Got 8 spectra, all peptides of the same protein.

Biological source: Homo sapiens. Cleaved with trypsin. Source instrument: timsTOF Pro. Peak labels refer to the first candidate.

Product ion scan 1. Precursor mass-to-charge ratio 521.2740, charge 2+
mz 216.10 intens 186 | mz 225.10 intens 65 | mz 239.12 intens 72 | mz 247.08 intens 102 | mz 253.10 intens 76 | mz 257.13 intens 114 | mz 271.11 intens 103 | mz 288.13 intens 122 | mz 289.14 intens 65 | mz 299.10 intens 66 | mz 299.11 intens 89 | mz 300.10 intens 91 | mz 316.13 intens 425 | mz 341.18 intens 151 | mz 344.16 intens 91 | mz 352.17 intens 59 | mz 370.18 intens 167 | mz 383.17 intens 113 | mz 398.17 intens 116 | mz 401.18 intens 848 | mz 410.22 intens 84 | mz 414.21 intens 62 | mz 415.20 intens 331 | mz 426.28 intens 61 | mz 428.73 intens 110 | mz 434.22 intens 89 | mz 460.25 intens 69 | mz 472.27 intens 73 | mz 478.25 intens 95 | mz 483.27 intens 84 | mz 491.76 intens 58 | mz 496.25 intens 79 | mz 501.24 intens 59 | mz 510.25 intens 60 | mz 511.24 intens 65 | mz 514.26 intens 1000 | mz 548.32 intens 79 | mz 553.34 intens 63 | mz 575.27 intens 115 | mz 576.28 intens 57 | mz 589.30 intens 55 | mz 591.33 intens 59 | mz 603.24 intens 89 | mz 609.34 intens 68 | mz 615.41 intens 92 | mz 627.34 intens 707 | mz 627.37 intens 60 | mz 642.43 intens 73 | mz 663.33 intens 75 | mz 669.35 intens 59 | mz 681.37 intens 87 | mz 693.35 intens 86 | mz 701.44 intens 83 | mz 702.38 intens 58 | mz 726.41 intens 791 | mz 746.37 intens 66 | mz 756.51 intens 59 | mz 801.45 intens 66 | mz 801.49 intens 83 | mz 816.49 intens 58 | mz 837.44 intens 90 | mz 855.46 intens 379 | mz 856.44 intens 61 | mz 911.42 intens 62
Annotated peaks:
m/z 239.12: y2-H2O
m/z 257.13: y2
m/z 288.13: a2
m/z 316.13: b2
m/z 344.16: y3
m/z 383.17: y4-H2O
m/z 401.18: y4
m/z 415.20: b3
m/z 496.25: y5-H2O
m/z 514.26: y5
m/z 609.34: y6-H2O
m/z 627.34: y6
m/z 726.41: y7
m/z 837.44: y8-H2O
m/z 855.46: y8
Putative IDs: {"WEVLIGSTH": "99%"}

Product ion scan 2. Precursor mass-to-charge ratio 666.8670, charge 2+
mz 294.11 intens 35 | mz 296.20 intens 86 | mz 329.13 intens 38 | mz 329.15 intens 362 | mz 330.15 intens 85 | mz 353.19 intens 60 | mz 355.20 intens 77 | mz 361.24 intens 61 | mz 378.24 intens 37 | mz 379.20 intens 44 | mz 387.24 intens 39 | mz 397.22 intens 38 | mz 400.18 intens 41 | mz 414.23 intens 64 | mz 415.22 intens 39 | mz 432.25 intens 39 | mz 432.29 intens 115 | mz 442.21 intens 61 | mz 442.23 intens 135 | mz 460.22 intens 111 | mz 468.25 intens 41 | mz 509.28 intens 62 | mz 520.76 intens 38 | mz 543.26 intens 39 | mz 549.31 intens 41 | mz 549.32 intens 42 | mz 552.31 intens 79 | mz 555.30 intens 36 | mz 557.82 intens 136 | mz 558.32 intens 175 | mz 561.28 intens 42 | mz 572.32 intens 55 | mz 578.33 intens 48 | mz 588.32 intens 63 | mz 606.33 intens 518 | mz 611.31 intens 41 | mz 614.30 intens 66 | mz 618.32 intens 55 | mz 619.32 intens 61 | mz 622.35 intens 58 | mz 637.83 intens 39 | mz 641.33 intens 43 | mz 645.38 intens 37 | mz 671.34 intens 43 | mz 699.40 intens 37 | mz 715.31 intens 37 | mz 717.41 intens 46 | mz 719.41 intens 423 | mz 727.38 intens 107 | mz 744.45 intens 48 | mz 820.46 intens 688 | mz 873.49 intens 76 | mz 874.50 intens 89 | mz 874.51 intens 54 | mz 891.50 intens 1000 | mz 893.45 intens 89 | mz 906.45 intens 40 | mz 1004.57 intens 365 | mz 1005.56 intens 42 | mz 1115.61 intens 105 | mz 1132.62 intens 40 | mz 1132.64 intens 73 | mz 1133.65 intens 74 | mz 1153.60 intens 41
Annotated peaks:
m/z 329.15: b3
m/z 361.24: y3
m/z 414.23: a4
m/z 432.29: y4
m/z 442.23: b4
m/z 460.22: internal-ATLC[Propionamide]
m/z 557.82: y10-H2O++
m/z 558.32: y10-H2O++ 13C
m/z 588.32: y5-H2O
m/z 606.33: y5
m/z 622.35: y11-H2O++
m/z 719.41: y6
m/z 820.46: y7
m/z 873.49: y8-H2O
m/z 891.50: y8
m/z 1004.57: y9
m/z 1115.61: y10-NH3
m/z 1132.64: y10
m/z 1133.65: y10 13C
Putative IDs: {"AEQIATLC[Propionamide]ATLK": "99%"}

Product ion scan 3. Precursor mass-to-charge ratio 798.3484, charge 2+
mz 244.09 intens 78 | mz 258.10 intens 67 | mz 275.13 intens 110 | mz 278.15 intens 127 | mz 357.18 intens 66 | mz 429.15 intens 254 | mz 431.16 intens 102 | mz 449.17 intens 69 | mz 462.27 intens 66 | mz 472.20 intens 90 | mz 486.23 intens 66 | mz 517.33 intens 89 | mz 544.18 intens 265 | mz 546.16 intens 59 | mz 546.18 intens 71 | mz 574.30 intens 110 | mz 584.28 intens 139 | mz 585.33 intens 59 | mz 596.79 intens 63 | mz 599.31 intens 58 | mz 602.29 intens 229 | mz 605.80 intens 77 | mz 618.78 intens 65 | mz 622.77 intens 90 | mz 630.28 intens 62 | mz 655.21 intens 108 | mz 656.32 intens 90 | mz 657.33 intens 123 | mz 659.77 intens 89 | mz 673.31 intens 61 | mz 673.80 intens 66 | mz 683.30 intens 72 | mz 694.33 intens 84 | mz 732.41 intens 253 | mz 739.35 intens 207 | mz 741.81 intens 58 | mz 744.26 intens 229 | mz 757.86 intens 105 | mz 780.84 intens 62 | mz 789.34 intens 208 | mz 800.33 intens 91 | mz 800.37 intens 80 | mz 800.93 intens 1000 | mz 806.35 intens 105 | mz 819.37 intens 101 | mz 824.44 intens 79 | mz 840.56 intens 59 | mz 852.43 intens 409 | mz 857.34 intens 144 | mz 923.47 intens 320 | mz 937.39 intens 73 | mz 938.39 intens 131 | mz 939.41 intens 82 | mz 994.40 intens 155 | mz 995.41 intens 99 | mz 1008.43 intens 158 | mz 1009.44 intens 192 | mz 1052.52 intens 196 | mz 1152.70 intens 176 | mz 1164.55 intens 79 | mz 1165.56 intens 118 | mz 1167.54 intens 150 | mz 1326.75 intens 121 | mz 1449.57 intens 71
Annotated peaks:
m/z 278.15: y2
m/z 429.15: y3
m/z 544.18: y4
m/z 574.30: a5
m/z 584.28: b10++
m/z 602.29: b5
m/z 622.77: y10++
m/z 655.21: y5-H2O
m/z 659.77: b11++
m/z 673.31: y11++
m/z 739.35: b6
m/z 744.26: y6
m/z 789.34: parent-H2O++
m/z 824.44: a7
m/z 852.43: b7
m/z 857.34: y7
m/z 923.47: b8
m/z 994.40: y8
m/z 1052.52: b9
m/z 1167.54: b10
m/z 1449.57: b12
Putative IDs: {"YSTHLHLAEDC[Trioxidation]MK": "90%"}

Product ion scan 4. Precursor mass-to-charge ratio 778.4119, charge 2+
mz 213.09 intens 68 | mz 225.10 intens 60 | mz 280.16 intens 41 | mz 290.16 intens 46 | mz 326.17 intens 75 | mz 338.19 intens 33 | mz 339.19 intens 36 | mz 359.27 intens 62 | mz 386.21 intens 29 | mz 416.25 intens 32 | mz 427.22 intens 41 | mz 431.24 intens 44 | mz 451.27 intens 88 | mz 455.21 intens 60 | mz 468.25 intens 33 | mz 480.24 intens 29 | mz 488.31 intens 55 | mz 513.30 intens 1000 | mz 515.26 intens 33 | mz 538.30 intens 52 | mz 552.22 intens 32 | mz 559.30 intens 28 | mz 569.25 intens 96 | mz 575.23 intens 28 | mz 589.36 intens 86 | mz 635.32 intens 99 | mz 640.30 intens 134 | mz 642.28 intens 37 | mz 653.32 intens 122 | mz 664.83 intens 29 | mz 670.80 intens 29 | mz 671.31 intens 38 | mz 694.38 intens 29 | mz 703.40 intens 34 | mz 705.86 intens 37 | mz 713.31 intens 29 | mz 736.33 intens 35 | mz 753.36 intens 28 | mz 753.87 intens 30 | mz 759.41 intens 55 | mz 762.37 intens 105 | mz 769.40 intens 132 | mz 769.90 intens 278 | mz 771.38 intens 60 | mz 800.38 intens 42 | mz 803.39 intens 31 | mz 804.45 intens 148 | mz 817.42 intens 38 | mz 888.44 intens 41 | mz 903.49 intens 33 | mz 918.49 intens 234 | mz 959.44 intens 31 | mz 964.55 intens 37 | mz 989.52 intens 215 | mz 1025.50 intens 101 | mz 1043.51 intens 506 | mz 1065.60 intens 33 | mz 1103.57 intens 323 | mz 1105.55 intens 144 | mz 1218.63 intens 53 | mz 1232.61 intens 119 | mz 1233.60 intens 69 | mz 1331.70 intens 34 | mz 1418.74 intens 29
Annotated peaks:
m/z 225.10: b2
m/z 338.19: b3
m/z 416.25: y4
m/z 451.27: b4
m/z 513.30: y5
m/z 538.30: b5
m/z 635.32: b6-H2O
m/z 653.32: b6
m/z 769.40: parent-H2O++
m/z 769.90: parent-NH3++
m/z 800.38: b7
m/z 903.49: y8
m/z 1025.50: b9-H2O
m/z 1043.51: b9
m/z 1105.55: y10
m/z 1218.63: y11
m/z 1331.70: y12
m/z 1418.74: y13
Putative IDs: {"HSLISDFKDPPTAK": "99%"}

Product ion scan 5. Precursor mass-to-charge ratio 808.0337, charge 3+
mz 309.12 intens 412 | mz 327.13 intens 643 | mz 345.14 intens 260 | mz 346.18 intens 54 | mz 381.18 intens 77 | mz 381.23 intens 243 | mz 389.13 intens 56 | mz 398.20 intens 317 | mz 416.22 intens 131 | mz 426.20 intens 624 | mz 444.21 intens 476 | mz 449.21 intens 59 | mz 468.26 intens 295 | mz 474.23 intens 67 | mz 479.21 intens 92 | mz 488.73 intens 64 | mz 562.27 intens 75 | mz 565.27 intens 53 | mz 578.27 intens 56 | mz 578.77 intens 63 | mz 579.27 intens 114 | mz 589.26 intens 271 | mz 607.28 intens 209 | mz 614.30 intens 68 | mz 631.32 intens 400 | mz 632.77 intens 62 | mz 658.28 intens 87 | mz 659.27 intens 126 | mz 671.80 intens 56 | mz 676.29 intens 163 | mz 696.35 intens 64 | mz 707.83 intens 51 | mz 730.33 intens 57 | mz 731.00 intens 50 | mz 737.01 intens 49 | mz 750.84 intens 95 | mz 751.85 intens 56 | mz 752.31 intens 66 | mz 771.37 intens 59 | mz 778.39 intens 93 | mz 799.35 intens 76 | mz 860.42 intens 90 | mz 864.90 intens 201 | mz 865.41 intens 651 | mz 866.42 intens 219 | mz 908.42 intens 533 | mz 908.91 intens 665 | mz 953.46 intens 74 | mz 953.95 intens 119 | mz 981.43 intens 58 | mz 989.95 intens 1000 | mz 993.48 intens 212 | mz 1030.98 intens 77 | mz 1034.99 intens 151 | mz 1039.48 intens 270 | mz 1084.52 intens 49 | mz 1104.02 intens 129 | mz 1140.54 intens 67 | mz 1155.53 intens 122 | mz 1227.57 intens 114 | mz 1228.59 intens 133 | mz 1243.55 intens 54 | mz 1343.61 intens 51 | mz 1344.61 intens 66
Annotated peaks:
m/z 327.13: b3-H2O
m/z 345.14: b3
m/z 381.18: y6-NH3++
m/z 381.23: y3
m/z 389.13: internal-DSAD
m/z 416.22: a4
m/z 426.20: b4-H2O
m/z 444.21: b4
m/z 468.26: y4
m/z 479.21: internal-YSLD
m/z 488.73: y8-NH3++
m/z 562.27: y9-NH3++
m/z 579.27: a5
m/z 589.26: b5-H2O
m/z 607.28: b5
m/z 614.30: y10++
m/z 631.32: y5
m/z 671.80: y11++
m/z 676.29: b6-H2O
m/z 750.84: y13++
m/z 778.39: y6
m/z 799.35: y14-H2O++
m/z 864.90: y15++
m/z 865.41: y7
m/z 908.42: y16++
m/z 908.91: y16++ 13C
m/z 981.43: y17-NH3++
m/z 989.95: y17++
m/z 993.48: y8
m/z 1030.98: y18-NH3++
m/z 1039.48: y18++
m/z 1140.54: y9
m/z 1227.57: y10
Putative IDs: {"ESQVYSLDSADSFQSFYSPHK": "99%"}

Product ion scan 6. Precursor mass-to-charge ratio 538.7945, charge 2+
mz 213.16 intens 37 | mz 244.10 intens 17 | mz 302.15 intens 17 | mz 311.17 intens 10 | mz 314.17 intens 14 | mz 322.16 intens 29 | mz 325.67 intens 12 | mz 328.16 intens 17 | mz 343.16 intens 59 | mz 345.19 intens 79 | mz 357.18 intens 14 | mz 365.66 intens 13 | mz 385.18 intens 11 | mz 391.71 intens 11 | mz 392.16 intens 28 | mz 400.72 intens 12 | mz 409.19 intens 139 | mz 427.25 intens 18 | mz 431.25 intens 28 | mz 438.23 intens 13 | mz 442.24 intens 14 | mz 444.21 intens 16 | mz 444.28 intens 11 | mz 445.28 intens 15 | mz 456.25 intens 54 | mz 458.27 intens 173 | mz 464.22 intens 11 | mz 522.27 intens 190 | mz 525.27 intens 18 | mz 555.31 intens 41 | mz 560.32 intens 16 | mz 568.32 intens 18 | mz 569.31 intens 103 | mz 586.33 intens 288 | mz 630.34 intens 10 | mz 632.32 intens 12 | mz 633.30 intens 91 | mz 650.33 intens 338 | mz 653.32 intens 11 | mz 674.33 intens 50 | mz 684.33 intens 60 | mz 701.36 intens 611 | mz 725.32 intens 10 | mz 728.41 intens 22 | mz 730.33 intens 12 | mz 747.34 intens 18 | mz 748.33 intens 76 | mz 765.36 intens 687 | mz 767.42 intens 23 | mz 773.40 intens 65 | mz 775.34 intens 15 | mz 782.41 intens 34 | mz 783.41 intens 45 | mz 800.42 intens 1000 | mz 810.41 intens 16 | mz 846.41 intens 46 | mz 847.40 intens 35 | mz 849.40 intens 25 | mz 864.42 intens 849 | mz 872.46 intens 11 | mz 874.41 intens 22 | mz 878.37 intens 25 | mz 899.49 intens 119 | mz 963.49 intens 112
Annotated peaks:
m/z 213.16: b2
m/z 244.10: internal-DQ
m/z 314.17: internal-VVD
m/z 322.16: y2
m/z 325.67: y5++
m/z 343.16: internal-VDQ
m/z 345.19: y3-CH4SO
m/z 392.16: y3-NH3
m/z 409.19: y3
m/z 427.25: b4
m/z 444.21: internal-DQLS
m/z 456.25: internal-VDQL
m/z 458.27: y4-CH4SO
m/z 522.27: y4
m/z 555.31: b5
m/z 586.33: y5-CH4SO
m/z 632.32: y5-H2O
m/z 633.30: y5-NH3
m/z 650.33: y5
m/z 701.36: y6-CH4SO
m/z 747.34: y6-H2O
m/z 748.33: y6-NH3
m/z 765.36: y6
m/z 800.42: y7-CH4SO
m/z 846.41: y7-H2O
m/z 847.40: y7-NH3
m/z 864.42: y7
m/z 899.49: y8-CH4SO
m/z 963.49: y8
Putative IDs: {"LVVDQLSM[Oxidation]R": "99%"}

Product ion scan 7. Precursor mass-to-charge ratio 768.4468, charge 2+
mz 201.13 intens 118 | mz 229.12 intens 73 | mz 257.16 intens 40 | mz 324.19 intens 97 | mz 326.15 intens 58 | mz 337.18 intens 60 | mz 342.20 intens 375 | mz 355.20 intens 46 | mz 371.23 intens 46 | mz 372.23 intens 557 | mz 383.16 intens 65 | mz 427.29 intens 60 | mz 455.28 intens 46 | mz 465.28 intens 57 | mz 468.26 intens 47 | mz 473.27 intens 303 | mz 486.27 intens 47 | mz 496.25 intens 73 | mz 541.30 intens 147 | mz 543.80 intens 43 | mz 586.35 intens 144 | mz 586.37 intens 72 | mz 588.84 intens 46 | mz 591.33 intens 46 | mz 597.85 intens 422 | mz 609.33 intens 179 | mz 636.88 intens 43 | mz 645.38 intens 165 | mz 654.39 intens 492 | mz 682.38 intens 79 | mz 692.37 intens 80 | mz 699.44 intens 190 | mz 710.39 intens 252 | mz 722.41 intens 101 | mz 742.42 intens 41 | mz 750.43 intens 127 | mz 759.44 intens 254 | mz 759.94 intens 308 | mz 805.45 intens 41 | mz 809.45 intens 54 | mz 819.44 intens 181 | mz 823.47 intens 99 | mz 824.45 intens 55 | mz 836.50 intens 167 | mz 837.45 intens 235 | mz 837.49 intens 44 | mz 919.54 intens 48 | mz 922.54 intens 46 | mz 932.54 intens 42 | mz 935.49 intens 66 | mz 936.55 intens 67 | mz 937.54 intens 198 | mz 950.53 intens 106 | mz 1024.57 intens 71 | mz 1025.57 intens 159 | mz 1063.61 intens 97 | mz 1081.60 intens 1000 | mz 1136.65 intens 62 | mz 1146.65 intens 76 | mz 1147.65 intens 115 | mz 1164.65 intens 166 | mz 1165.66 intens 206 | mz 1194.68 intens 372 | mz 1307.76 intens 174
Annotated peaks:
m/z 201.13: a2
m/z 229.12: b2
m/z 324.19: b3-H2O
m/z 326.15: internal-STH
m/z 342.20: b3
m/z 355.20: y3-NH3
m/z 371.23: internal-LIGS
m/z 372.23: y3
m/z 427.29: a4
m/z 455.28: b4
m/z 465.28: internal-THIL
m/z 473.27: y4
m/z 541.30: y10++
m/z 586.35: y5
m/z 588.84: y11-H2O++
m/z 597.85: y11++
m/z 645.38: y12-H2O++
m/z 654.39: y12++
m/z 682.38: b7-H2O
m/z 699.44: y6
m/z 759.44: parent-H2O++
m/z 759.94: parent-NH3++
m/z 809.45: a8
m/z 819.44: b8-H2O
m/z 836.50: y7
m/z 837.45: b8
m/z 919.54: y8-H2O
m/z 922.54: a9
m/z 932.54: b9-H2O
m/z 937.54: y8
m/z 950.53: b9
m/z 1024.57: y9
m/z 1063.61: b10
m/z 1081.60: y10
m/z 1146.65: b11-H2O
m/z 1164.65: b11
m/z 1165.66: b11 13C
m/z 1194.68: y11
m/z 1307.76: y12
Putative IDs: {"EVLIGSTHILTPQK": "99%"}

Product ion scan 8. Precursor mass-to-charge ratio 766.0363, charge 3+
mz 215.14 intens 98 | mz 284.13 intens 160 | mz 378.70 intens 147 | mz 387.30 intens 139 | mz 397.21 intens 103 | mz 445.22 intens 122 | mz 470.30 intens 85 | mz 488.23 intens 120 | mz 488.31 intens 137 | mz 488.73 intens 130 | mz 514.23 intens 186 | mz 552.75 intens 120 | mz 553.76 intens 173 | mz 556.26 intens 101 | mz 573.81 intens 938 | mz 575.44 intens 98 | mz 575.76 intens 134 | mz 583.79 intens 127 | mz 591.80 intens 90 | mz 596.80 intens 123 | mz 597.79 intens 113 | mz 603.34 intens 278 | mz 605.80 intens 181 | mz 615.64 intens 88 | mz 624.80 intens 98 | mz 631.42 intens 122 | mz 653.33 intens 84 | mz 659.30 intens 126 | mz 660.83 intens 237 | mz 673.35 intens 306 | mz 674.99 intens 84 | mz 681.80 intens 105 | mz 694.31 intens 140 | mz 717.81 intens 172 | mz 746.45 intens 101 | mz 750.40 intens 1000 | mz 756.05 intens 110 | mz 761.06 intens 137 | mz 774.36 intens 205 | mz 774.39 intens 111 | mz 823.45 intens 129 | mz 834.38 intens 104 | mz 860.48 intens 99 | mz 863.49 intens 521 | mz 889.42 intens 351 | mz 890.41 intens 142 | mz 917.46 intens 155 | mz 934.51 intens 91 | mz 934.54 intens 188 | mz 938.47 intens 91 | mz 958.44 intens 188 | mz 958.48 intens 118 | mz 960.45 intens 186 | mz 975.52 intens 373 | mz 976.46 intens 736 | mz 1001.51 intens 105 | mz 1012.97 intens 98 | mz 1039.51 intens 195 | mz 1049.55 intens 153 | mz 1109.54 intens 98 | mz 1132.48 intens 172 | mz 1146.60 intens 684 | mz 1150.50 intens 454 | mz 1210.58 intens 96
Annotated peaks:
m/z 378.70: b7-H2O++
m/z 397.21: internal-PDAL
m/z 445.22: b8++
m/z 470.30: y4-H2O
m/z 488.31: y4
m/z 488.73: b9++
m/z 573.81: y10++
m/z 575.76: b10++
m/z 603.34: y5
m/z 659.30: internal-PDALFN[Deamidated]
m/z 660.83: y11++
m/z 673.35: b6
m/z 681.80: b12++
m/z 750.40: y6
m/z 774.39: b7
m/z 863.49: y7
m/z 889.42: b8
m/z 934.54: y8
m/z 958.44: b9-H2O
m/z 976.46: b9
m/z 1049.55: y9
m/z 1132.48: b10-H2O
m/z 1146.60: y10
m/z 1150.50: b10
Putative IDs: {"AAHVFFTDSC[Propionamide]PDALFN[Deamidated]ELVK": "99%"}

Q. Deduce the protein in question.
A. Syntaxin-binding protein 1 (STXBP1, P61764).

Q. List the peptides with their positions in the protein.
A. LVVDQLSMR (31-39), HSLISDFKDPPTAK (85-98), AAHVFFTDSCPDALFNELVK (101-120), ESQVYSLDSADSFQSFYSPHK (141-161), AEQIATLCATLK (173-184), YSTHLHLAEDCMK (344-356), WEVLIGSTH (563-571), EVLIGSTHILTPQK (564-577).

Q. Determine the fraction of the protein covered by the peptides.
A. The coverage comes to 104 of 594 residues, or 18%.